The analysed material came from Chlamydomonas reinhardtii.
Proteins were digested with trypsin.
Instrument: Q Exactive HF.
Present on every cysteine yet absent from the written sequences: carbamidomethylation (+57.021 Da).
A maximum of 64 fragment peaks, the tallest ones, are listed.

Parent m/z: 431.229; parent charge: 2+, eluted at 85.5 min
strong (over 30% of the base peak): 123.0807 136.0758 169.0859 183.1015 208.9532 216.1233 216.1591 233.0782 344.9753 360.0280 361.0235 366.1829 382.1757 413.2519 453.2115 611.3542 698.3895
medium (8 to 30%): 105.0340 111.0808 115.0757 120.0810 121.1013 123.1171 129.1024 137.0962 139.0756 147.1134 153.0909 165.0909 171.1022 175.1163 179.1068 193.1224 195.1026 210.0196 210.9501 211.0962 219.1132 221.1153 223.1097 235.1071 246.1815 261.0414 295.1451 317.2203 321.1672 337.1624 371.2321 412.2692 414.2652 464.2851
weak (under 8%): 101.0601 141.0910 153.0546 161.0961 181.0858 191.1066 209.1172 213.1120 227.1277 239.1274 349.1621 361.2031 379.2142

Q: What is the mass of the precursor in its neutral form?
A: Multiplying (m/z − 1.00728) by 2 gives a neutral mass of 860.443 Da.

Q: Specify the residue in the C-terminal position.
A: K (lysine).

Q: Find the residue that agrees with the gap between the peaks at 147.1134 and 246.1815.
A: The residue matching the gap of 99.0681 is valine (V), residue mass 99.0684.

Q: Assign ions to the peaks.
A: 147.1134 = y1 +K; 246.1815 = y2 +V; 317.2203 = y3 +A; 464.2851 = y4 +F; 611.3542 = y5 +F; 698.3895 = y6 +S; 129.1024 = y1-H2O; 223.1097 = a2; 366.1829 = int(FFA); 382.1757 = int(SFF); 453.2115 = int(SFFA); 120.0810 = imm F; 136.0758 = imm Y

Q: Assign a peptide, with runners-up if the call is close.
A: YSFFAVK (almost certain, 99%)

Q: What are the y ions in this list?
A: y1, y2, y3, y4, y5 and y6.